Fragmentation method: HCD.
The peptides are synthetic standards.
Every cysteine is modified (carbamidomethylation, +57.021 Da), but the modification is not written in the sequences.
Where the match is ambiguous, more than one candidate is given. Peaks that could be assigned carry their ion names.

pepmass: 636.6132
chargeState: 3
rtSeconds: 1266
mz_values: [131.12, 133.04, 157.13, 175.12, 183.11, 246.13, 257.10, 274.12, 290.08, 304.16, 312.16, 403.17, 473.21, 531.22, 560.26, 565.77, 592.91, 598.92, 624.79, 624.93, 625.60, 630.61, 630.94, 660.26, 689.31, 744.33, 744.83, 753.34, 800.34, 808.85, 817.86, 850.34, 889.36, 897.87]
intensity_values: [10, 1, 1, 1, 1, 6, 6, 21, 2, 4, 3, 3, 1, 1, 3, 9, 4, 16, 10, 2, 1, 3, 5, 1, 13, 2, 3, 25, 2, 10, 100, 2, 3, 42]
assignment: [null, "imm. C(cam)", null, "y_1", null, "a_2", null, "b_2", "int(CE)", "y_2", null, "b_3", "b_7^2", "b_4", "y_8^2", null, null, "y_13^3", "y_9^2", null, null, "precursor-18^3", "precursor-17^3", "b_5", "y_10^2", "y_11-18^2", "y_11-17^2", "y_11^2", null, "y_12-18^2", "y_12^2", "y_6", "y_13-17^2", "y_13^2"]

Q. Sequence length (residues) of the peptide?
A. 14 residues.

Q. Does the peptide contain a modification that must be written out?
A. No, none to report.

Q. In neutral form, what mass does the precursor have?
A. 1906.818 Da, which is the difference m/z − 1.00728 multiplied by 3.

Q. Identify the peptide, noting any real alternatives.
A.
#1 LCEQEERLCEQEER	0.99